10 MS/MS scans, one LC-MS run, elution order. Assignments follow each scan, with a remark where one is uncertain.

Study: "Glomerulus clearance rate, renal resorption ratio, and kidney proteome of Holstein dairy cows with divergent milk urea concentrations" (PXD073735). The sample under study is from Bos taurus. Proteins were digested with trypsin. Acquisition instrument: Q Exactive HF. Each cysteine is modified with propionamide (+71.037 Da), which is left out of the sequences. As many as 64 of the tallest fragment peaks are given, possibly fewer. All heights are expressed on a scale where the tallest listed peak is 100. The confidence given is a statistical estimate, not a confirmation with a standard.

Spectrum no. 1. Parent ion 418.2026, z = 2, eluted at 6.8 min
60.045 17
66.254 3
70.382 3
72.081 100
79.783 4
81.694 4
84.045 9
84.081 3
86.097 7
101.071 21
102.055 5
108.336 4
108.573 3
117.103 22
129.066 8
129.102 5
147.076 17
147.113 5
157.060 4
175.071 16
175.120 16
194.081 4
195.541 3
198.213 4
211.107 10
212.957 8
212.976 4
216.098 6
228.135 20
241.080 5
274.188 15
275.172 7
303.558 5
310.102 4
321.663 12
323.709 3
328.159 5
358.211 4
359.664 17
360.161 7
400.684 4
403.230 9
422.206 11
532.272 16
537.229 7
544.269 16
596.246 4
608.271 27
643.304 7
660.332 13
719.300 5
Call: no peptide assigned

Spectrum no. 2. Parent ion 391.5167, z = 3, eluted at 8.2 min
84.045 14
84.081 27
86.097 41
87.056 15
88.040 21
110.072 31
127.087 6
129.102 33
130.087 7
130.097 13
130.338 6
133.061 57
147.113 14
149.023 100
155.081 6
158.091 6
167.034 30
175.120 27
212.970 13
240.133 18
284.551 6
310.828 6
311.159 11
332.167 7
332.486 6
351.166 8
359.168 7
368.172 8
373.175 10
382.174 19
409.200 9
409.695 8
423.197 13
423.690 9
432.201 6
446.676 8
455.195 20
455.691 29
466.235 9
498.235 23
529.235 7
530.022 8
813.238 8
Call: none found

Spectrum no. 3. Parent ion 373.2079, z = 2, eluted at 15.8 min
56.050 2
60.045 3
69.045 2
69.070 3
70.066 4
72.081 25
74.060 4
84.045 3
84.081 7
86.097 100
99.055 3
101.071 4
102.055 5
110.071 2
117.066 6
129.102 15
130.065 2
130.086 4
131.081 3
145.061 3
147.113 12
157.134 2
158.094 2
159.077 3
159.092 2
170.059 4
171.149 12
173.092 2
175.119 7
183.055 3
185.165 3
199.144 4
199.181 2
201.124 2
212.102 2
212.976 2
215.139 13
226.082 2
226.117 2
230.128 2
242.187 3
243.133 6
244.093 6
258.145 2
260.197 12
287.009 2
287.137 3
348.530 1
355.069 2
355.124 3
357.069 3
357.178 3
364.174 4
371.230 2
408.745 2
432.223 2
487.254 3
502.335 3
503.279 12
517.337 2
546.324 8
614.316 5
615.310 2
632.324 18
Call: no confident match

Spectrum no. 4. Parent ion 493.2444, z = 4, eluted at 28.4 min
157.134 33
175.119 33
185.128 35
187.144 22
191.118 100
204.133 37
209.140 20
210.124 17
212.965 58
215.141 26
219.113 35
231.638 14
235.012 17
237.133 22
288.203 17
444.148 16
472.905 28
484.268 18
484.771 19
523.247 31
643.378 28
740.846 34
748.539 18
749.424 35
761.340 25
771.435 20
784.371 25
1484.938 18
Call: not identified

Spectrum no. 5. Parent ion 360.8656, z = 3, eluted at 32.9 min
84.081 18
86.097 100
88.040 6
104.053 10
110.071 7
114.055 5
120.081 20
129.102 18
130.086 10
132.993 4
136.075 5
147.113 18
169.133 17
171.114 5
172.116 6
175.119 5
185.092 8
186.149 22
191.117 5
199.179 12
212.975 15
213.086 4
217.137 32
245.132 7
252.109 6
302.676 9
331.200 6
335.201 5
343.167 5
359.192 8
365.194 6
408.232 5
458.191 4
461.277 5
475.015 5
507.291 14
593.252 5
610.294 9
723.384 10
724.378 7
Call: unidentified

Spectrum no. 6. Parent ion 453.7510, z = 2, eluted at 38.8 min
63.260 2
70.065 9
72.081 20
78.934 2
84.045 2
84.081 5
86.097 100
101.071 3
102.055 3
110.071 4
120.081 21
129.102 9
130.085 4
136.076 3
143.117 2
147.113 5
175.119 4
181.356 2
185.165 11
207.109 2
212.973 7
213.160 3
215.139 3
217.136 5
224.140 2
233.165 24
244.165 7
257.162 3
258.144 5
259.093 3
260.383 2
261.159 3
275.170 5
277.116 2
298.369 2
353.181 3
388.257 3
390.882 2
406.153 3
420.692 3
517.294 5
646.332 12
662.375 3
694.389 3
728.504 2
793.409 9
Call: IFEEIQK (95%)
Residues whose order the peaks leave open: none
Ions assigned:
84.045,imm. E-H2O
84.081,imm. K-NH3
86.097,imm. L/I
101.071,imm. Q
102.055,imm. E
120.081,imm. F
129.102,y1-H2O
130.085,y1-NH3
147.113,y1
233.165,a2
257.162,y2-H2O
258.144,y2-NH3
259.093,internal EE
261.159,b2
275.170,y2
277.116,internal FE
388.257,y3
517.294,y4
646.332,y5
793.409,y6

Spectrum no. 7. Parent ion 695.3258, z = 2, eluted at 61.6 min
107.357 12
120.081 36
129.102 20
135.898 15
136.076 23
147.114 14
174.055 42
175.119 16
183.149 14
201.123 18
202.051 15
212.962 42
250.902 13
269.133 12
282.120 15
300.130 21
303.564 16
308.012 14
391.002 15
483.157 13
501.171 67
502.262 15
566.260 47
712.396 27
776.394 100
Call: unidentified

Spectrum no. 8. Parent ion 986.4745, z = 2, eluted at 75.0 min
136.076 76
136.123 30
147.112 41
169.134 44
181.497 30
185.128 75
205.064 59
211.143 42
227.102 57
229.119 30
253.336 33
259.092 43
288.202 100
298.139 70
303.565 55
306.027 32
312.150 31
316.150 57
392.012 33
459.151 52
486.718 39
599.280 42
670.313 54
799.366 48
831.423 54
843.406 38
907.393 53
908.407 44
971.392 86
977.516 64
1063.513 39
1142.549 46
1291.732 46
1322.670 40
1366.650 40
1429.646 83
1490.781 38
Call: unidentified

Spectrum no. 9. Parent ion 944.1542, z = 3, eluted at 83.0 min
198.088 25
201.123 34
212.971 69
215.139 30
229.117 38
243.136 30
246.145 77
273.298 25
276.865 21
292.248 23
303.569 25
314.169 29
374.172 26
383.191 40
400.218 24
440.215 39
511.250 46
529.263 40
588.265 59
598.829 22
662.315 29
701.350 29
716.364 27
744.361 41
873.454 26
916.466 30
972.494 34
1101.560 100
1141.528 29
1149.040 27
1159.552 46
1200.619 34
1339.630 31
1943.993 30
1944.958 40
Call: unassigned

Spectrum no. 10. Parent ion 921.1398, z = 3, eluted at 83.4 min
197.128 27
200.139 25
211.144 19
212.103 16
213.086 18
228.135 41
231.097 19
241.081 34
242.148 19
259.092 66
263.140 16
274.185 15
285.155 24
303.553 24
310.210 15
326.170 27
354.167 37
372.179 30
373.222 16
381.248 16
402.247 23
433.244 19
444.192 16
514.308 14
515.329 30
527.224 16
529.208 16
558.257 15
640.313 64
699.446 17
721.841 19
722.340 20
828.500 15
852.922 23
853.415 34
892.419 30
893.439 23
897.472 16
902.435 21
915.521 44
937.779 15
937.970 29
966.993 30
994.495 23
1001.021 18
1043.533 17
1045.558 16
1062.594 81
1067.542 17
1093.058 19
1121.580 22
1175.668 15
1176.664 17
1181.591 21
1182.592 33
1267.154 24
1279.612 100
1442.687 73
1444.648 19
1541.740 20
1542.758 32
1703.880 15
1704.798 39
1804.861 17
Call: not identified
Seems to contain ions of: EEIFGPVLAVYVYPDEEYKETLR (3+), giving b2 259.092, b3 372.179, y8 1067.542, y10 1279.612, y11 1442.687, y12 1541.740